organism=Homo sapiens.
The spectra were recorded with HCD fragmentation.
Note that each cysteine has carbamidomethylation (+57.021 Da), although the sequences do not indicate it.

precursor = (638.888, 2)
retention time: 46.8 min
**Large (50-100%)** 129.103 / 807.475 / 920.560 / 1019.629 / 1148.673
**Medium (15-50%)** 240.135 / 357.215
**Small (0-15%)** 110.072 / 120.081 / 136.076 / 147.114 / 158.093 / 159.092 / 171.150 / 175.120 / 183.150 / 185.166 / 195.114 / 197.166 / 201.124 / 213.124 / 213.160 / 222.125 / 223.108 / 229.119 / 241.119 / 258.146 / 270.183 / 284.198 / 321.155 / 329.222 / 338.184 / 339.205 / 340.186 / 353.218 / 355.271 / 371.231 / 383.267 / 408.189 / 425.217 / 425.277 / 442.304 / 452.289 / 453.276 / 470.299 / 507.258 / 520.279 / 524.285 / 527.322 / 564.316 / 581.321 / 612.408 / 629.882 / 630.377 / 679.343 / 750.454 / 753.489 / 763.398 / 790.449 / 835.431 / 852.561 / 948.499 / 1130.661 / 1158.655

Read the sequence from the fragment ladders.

Precursor at m/z 638.888 and 2+, hence neutral mass 1275.761 Da.

Stepping through the y ions from the C-terminus, beginning from water plus a proton (19.018):
y1 175.120: +156.102 = R
y2 338.184: +163.064 = Y
y3 425.217: +87.033 = S
y4 524.285: +99.068 = V
y6 750.454: +226.169 = perhaps L/I + L/I
y7 807.475: +57.021 = G
y8 920.560: +113.085 = L/I
y9 1019.629: +99.069 = V
y10 1148.673: +129.044 = E
Delta mass, final y ion to intact peptide (MH+): 128.10 = K

b series, read from the N-terminus, beginning at a proton (1.007):
b2 258.146: +257.139 = a gap that could be E + K, or R + T
b3 357.215: +99.069 = V
b4 470.299: +113.084 = L/I
b5 527.322: +57.023 = G
b7 753.489: +226.167 = perhaps L/I + L/I
b8 852.561: +99.072 = V
Step from the final b ion to the whole peptide (MH+ - H2O): 406.20 = unidentified residues

Combined: KEVLG<226.167>VSYR. These steps give only the mass of each gap. Each L may be isoleucine.

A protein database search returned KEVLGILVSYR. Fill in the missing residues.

226.167 = IL (calculated 226.168)
Its calculated mass is 1275.755 Da, and the precursor gives 1275.761.

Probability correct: 0.99
Interpreted peaks: y(1) = 175.12, y(2) = 338.18, y(3) = 425.22, y(4) = 524.29, y(6) = 750.45, y(7) = 807.48, y(8) = 920.56, y(9) = 1019.63, y(10) = 1148.67, b(2) = 258.15, b(3) = 357.22, b(4) = 470.30, b(5) = 527.32, b(7) = 753.49, b(8) = 852.56, y(1)-NH3 = 158.09, y(2)-NH3 = 321.16, y(3)-NH3 = 408.19, y(4)-NH3 = 507.26, y(7)-NH3 = 790.45, y(10)-H2O = 1130.66, b(2)-H2O = 240.14, b(2)-NH3 = 241.12, b(3)-H2O = 339.21, b(3)-NH3 = 340.19, b(4)-H2O = 452.29, b(4)-NH3 = 453.28, a(3) = 329.22, a(4) = 442.30, p-H2O^2+ = 629.88, p-NH3^2+ = 630.38, int. VL-CO = 185.17, int. EV-CO = 201.12, int. VL = 213.16, int. EV = 229.12, int. VLG = 270.18, int. LGI = 284.20, int. VLGI = 383.27, Imm-Y = 136.08